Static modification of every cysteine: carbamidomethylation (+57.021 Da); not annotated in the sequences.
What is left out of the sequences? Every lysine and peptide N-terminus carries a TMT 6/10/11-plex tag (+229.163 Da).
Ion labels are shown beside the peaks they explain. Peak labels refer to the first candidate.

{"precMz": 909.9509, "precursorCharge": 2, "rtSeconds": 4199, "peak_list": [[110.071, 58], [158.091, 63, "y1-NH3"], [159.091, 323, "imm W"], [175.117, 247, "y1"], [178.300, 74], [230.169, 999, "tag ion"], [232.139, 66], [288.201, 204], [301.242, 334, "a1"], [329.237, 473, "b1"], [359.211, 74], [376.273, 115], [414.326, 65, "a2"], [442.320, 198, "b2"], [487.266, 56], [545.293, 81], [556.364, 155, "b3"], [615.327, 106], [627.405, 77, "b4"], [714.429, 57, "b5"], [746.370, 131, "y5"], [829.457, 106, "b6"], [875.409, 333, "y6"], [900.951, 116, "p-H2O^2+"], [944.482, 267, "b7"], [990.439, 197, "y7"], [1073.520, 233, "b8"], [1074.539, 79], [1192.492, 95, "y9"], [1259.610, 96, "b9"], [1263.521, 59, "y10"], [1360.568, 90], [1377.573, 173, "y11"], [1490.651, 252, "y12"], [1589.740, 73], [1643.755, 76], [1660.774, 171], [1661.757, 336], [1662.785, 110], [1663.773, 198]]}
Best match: VINASDDEWWQAR
Assignment confidence: 99%
Next best: none
Modified residues: only the fixed ones; Molecular formula: C78[13C]4H120N21[15N]O25; Matched intensity: 72%; Cleavages seen: 10 of 12; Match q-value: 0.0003; Specificity: one end was not made by the enzyme

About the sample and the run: Species listed for the study: Homo sapiens and Mus musculus. Sample details: method: TMT isobaric labelling, high pH reversed-phase fractionation, nanoLC-MS/MS DDA; fraction: fraction 10. Protease for the digest: trypsin. Ion dissociation was performed by HCD.